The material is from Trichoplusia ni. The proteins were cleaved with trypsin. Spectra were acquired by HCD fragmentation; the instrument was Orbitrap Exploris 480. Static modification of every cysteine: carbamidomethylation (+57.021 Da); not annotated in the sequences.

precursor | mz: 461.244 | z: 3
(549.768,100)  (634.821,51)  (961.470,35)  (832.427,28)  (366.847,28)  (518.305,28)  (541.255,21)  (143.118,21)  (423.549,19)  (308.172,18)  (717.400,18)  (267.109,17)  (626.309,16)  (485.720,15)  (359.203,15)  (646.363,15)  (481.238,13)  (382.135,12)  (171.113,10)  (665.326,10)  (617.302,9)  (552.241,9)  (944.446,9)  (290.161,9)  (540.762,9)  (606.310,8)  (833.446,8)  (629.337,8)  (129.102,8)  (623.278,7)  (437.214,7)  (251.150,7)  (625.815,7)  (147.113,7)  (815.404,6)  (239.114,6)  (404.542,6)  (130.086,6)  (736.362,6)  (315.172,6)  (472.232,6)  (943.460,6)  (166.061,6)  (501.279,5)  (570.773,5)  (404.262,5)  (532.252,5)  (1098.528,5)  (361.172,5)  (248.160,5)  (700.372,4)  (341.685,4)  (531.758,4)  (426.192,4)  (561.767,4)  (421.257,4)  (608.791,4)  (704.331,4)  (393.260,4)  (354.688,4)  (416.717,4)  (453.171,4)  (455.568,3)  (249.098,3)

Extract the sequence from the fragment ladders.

A neutral mass of 1380.710 Da follows from the precursor at m/z 461.244 with charge 3+.

Starting from water plus a proton (19.018), the y series reads from the C-terminus:
y1 147.113: +128.095 = K
y2 248.160: +101.047 = T
y3 404.262: +156.102 = R
y4 518.305: +114.043 = N
y5 646.363: +128.058 = Q
y6 717.400: +71.037 = A
y7 832.427: +115.027 = D
y8 961.470: +129.043 = E
y9 1098.528: +137.058 = H
Subtracting the last y ion from MH+: 283.19 = a gap, left open

The b series goes from the N-terminus, and its starting value is a proton (1.007):
b2 171.113: +170.106 = possibly A + V, or G + L/I
b4 421.257: +250.144 = possibly H + L/I
b6 665.326: +244.069 = possibly D + E, or M(+15.99) + P
b7 736.362: +71.036 = A

From b 171.113, y 1098.528 and the neutral mass: 113.08 = L/I

So far the sequence reads {170.106}LHEDAQNRTK, with masses in place of the unread parts. L = Leu or Ile.

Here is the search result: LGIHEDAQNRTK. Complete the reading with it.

Gap 170.106 -> LG (170.106)
Its calculated mass is 1380.711 Da, and the precursor gives 1380.710.

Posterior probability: 99%
Fragment matches:
- 129.102: y1-H2O
- 130.086: y1-NH3
- 143.118: a2
- 147.113: y1
- 171.113: b2
- 239.114: internal-HE-CO
- 248.160: y2
- 249.098: internal-HE-H2O
- 251.150: internal-IH
- 267.109: internal-HE
- 308.172: internal-GIH
- 315.172: y5-NH3²⁺
- 359.203: y6²⁺
- 366.847: y9³⁺
- 382.135: internal-HED
- 393.260: a4
- 404.262: y3
- 404.542: y10³⁺
- 416.717: y7²⁺
- 421.257: b4
- 423.549: y11³⁺
- 437.214: internal-GIHE
- 453.171: internal-HEDA
- 455.568: prec-NH3³⁺
- 472.232: y8-H2O²⁺
- 481.238: y8²⁺
- 501.279: y4-NH3
- 518.305: y4
- 540.762: y9-H2O²⁺
- 541.255: y9-NH3²⁺
- 549.768: y9²⁺
- 606.310: y10²⁺
- 625.815: y11-H2O²⁺
- 626.309: y11-NH3²⁺
- 629.337: y5-NH3
- 634.821: y11²⁺
- 646.363: y5
- 665.326: b6
- 700.372: y6-NH3
- 717.400: y6
- 736.362: b7
- 815.404: y7-NH3
- 832.427: y7
- 943.460: y8-H2O
- 944.446: y8-NH3
- 961.470: y8
- 1098.528: y9